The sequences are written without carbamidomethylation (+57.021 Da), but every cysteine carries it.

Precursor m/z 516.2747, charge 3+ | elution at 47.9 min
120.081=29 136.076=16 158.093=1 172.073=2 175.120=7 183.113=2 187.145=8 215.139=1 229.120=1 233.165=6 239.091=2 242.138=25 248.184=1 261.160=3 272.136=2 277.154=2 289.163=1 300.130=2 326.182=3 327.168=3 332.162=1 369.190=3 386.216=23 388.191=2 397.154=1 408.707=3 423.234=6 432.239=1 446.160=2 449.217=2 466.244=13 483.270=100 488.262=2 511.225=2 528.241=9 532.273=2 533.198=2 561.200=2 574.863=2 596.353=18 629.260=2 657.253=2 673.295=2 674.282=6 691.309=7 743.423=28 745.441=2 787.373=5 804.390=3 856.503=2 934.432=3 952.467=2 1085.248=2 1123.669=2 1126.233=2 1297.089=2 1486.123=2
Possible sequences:
1. LDGNQYLFLPPNR | secure
Modifications: none
Elemental formula: C71H107N19O20
Monoisotopic mass: 1545.7940 Da
Matched intensity: 83%
Bonds covered: 9 of 12
Protein match: NAD-dependent protein deacetylase sirtuin-1 (SIRT1, Q96EB6)
Order not fixed by the main ion series: L1-D2, G3-Q5
Labelled peaks: immonium F at 120.081, immonium Y at 136.076, y1-17 at 158.093, internal GN at 172.073, y1 at 175.120, b2 at 229.120, internal LF-28 at 233.165, y4^2 at 242.138, internal LF at 261.160, y2-17 at 272.136, internal YL at 277.154, y2 at 289.163, internal GNQ at 300.130, y3-17 at 369.190, y3 at 386.216, y4-17 at 466.244, y4 at 483.270, b5 at 528.241, y5 at 596.353, b6-18 at 673.295, b6-17 at 674.282, b6 at 691.309, y6 at 743.423, b7-17 at 787.373, b7 at 804.390, y7 at 856.503, b8-17 at 934.432

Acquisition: Species: Homo sapiens. Protease: trypsin. The fragments were produced by HCD.